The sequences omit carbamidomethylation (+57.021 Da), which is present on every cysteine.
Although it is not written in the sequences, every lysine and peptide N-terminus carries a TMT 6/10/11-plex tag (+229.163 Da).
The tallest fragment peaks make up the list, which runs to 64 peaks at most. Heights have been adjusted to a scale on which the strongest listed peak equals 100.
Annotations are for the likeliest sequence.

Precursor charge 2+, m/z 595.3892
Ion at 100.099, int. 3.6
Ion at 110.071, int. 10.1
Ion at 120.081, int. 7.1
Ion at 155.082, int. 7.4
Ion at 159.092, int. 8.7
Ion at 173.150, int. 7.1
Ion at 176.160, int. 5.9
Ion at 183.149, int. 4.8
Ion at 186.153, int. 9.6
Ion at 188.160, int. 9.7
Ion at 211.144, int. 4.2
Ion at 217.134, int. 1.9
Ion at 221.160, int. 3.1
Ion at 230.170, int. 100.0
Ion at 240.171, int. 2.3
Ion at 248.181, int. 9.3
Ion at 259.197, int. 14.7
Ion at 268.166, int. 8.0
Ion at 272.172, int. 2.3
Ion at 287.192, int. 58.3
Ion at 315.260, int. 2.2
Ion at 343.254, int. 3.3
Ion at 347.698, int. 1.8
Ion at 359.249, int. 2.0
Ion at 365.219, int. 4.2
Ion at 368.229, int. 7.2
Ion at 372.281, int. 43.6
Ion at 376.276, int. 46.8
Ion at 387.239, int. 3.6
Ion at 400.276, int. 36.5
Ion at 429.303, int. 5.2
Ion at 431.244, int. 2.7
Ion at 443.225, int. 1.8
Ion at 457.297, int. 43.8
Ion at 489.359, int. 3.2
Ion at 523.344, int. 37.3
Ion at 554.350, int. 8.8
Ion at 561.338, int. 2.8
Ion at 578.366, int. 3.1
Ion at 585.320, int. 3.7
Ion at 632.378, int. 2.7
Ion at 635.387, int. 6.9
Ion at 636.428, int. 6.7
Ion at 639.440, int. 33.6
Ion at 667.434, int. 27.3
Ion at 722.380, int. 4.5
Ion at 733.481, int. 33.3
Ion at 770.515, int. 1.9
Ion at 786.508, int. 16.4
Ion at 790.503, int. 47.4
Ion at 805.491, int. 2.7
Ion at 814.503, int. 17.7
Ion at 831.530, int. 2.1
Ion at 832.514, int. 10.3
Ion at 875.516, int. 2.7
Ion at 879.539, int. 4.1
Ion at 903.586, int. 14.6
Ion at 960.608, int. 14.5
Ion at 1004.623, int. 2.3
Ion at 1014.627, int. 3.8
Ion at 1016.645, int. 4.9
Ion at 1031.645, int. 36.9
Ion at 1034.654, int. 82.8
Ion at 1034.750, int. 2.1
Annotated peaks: 376.276 [y1+ +K] | 523.344 [y2+ +F] | 636.428 [y3+ +L] | 733.481 [y4+ +P] | 790.503 [y5+ +G] | 903.586 [y6+ +L] | 287.192 [b1+ +G] | 400.276 [b2+ +L] | 457.297 [b3+ +G] | 554.350 [b4+ +P] | 667.434 [b5+ +L] | 814.503 [b6+ +F] | 359.249 [y1-NH3+] | 387.239 [y5-NH3++] | 259.197 [a1+] | 372.281 [a2+] | 429.303 [a3+] | 639.440 [a5+] | 786.508 [a6+] | 155.082 [int(GP)] | 183.149 [int(PL-CO)] | 211.144 [int(PL)] | 268.166 [int(LGP)] | 120.081 [immonium F] | 230.170 [whole tag]
Likeliest peptide: GLGPLFK
Estimated confidence: 0.99
Formula: C52[13C]8H98N10[15N]2O12
Precursor mass error: +0.2 ppm
Share of listed intensity explained: 68%
Protein match: Coatomer subunit gamma-1 (COPG1, Q9Y678)
Position in protein: 625-631
Species: Homo sapiens
Precursor neutral mass: 1188.764 Da
Order not shown by the fragments: none

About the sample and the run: Derived from Homo sapiens. Experimental condition: material: secretome (cell culture supernatant). Cleavage enzyme: trypsin. Acquisition was done on Q Exactive.